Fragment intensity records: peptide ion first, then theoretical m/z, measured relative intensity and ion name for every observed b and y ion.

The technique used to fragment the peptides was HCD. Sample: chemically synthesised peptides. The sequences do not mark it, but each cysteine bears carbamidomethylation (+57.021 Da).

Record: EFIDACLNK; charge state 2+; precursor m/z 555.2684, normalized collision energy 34
147.113	17	y1
261.156	34	y2
277.118	18	b2
374.240	18	y3
390.202	2	b3
417.213	2	y7^2
534.270	25	y4
576.266	10	b5
605.308	43	y5
720.334	100	y6
833.419	49	y7
980.487	3	y8

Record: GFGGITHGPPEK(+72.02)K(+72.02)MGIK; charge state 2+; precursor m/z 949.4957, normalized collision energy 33
147.113	30	y1
317.218	38	y3
319.140	35	b4
448.259	30	y4
648.375	22	y5
670.331	30	b7
683.363	14	y11^2
727.352	34	b8
733.887	13	y12^2
847.451	9	y15^2
848.491	7	y6
1050.500	12	b11
1074.586	21	y8
1171.639	100	y9
1228.661	100	y10
1250.616	10	b12
1365.719	36	y11
1450.733	13	b13
1466.767	12	y12
1638.794	14	b15

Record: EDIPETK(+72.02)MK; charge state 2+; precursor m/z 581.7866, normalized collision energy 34
147.113	29	y1
245.077	52	b2
278.153	5	y2
290.162	9	y4^2
358.161	3	b3
403.210	50	y6^2
478.269	10	y3
579.317	25	y4
708.360	20	y5
805.412	100	y6
918.496	5	y7

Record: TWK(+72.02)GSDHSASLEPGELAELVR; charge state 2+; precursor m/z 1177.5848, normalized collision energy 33
175.119	17	y1
274.187	3	y2
288.134	5	b2
387.271	5	y3
488.250	8	b3
516.314	3	y4
587.351	4	y5
700.435	14	y6
804.423	8	y15^2
884.390	15	b7
886.499	4	y8
933.963	5	y18^2
971.422	10	b8
983.552	100	y9
1034.021	27	y19^2
1042.459	10	b9
1112.595	24	y10
1127.061	5	y20^2
1129.491	7	b10
1225.679	11	y11
1242.575	6	b11
1312.711	33	y12
1371.618	25	b12
1383.748	29	y13
1470.780	35	y14
1607.839	14	y15
1866.919	8	y18

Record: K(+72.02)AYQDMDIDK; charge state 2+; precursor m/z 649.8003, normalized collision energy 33
147.113	87	y1
262.140	27	y2
272.160	60	b2
375.224	21	y3
435.224	43	b3
490.251	20	y4
621.291	21	y5
736.318	31	y6
864.377	16	y7
1027.440	100	y8
1098.477	51	y9

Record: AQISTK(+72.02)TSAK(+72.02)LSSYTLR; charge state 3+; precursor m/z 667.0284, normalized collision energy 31
175.119	33	y1
200.103	92	b2
276.661	2	y4^2
288.203	10	y2
313.187	18	b3
351.195	1	b6^2
389.251	12	y3
400.219	12	b4
420.235	2	y7^2
445.235	1	b8^2
480.753	1	b9^2
520.293	8	y8^2
552.314	28	y4
580.812	2	b10^2
637.354	7	b11^2
639.346	44	y5
649.851	9	y11^2
701.383	18	b6
726.378	100	y6
802.430	11	b7
839.462	68	y7
889.463	7	b8
960.500	32	b9
964.520	1	y16^2
1039.578	19	y8
1110.615	10	y9
1160.616	1	b10
1197.647	9	y10
1298.695	9	y11
1360.732	1	b12
1686.891	2	y14

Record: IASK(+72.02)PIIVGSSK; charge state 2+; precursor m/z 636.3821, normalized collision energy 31
147.113	8	y1
185.128	24	b2
234.145	3	y2
272.160	3	b3
321.177	3	y3
378.198	9	y4
400.747	11	y8^2
472.277	3	b4
477.267	15	y5
500.806	5	y9^2
544.322	4	y10^2
590.351	12	y6
682.413	1	b6
703.435	2	y7
800.488	100	y8
1000.604	3	y9
1087.636	22	y10
1158.673	1	y11

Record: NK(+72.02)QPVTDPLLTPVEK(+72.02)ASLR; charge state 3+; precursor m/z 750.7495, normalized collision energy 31
175.119	36	y1
288.203	2	y2
315.166	45	b2
320.177	22	b5^2
375.235	4	y3
428.214	3	b7^2
443.225	39	b3
446.272	5	y4
476.740	59	b8^2
486.280	56	y8^2
533.282	6	b9^2
536.803	10	y9^2
540.278	7	b4
593.346	8	y10^2
639.346	3	b5
640.348	10	b11^2
646.388	13	y5
738.409	3	b13^2
740.394	3	b6
775.431	18	y6
855.421	29	b7
855.985	2	y15^2
874.499	29	y7
952.473	4	b8
971.552	100	y8
1065.557	17	b9
1072.600	30	y9
1178.642	4	b10
1185.684	4	y10
1279.689	2	b11
1298.768	2	y11
1395.821	1	y12